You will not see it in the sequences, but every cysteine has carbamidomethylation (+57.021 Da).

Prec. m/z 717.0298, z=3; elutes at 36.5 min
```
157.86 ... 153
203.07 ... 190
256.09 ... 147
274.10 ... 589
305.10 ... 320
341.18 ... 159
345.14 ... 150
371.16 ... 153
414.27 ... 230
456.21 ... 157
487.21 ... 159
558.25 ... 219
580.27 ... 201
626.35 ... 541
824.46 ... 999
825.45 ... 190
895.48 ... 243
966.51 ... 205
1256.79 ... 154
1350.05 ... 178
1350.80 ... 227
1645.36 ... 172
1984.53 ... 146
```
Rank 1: SDAAAAAPATADAVAAPTPDAPVK
Probability: 90%
Mods: none
Chemical formula: C92H149N25O34
Monoisotopic mass: 2148.0699 Da
Share of listed intensity explained: 46%
Bond coverage: 8 of 23
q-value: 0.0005
Measured neutral mass: 2148.068 Da
Peak identities:
```
157.86 ... 153 = unknown
203.07 ... 190 = b2
256.09 ... 147 = b3-H2O
274.10 ... 589 = b3
305.10 ... 320 = unknown
341.18 ... 159 = int(APAT)
345.14 ... 150 = unknown
371.16 ... 153 = unknown
414.27 ... 230 = y4
456.21 ... 157 = unknown
487.21 ... 159 = b6
558.25 ... 219 = b7
580.27 ... 201 = unknown
626.35 ... 541 = y6
824.46 ... 999 = unknown
825.45 ... 190 = unknown
895.48 ... 243 = y9
966.51 ... 205 = y10
1256.79 ... 154 = unknown
1350.05 ... 178 = unknown
1350.80 ... 227 = unknown
1645.36 ... 172 = unknown
1984.53 ... 146 = unknown
```

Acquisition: The sample was sourced from Sordaria macrospora. The peptides result from digestion with trypsin. The mass spectrometer used was Q Exactive HF, with HCD as the fragmentation method.